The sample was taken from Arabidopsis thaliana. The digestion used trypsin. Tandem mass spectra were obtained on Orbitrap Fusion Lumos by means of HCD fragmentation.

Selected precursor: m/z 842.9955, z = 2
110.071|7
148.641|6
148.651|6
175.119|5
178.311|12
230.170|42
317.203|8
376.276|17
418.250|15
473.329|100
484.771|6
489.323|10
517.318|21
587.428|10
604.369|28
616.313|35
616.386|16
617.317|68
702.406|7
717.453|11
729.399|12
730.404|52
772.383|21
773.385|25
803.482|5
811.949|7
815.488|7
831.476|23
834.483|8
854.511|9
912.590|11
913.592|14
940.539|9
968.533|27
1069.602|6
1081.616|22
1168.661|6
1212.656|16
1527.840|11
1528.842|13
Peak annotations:
  110.071 immonium H
  230.170 cleaved tag
  317.203 b1
  376.276 y1
  418.250 b2
  473.329 y2
  484.771 b7++
  489.323 a3
  517.318 b3
  604.369 y3
  616.386 b4
  717.453 y4
  803.482 a6
  831.476 b6
  834.483 parent-NH3++
  854.511 y5
  940.539 a7
  968.533 b7
  1069.602 y7
  1081.616 b8
  1168.661 y8
  1212.656 b9
Call: [+229.1629]-STVVNTHLMPK[+229.1629]
Estimated probability: 99%
Also possible: -
Formula: C69[13C]8H131N17[15N]2O20S | Intensity explained: 56% | Cleavages seen: 9 of 10 | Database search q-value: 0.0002 | Measured neutral mass: 1683.976 Da | Order taken from the database: N5-T6